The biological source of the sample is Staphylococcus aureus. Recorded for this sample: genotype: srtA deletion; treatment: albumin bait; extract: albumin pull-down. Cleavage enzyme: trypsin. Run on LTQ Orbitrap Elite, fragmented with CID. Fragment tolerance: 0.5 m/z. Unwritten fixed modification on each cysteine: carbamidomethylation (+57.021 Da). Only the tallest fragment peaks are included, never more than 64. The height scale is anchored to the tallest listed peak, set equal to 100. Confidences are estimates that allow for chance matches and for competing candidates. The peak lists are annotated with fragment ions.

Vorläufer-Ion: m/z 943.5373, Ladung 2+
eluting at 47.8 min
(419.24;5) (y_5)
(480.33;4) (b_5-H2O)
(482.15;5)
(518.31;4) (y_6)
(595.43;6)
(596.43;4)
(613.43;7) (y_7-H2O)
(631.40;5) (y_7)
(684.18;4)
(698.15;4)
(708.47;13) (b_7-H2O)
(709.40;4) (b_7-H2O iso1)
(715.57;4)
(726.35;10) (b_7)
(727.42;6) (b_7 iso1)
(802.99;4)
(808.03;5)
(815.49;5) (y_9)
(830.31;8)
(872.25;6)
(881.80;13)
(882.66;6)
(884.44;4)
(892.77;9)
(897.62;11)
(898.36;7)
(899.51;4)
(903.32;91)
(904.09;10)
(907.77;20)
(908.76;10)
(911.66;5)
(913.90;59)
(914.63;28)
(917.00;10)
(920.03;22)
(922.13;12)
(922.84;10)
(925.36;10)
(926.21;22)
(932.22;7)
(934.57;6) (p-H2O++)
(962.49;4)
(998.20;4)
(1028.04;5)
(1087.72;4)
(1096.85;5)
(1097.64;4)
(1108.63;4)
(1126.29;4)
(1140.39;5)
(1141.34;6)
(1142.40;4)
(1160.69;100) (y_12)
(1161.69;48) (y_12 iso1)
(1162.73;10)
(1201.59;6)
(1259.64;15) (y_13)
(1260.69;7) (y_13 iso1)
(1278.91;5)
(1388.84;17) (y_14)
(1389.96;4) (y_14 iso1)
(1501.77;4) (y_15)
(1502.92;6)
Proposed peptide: LIGTIEVPM(ox)TLAIVGGGTK - very strong, 99%
Modifications: oxidation on M9
Molecular formula: C84H148N20O26S
Calculated mass: 1885.0594 Da
Precursor mass error: +0.3 ppm
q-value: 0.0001
Precursor neutral mass: 1885.060 Da
Stretches of unproven order: L1-T4, P8-T10, L11-A12, G15-K19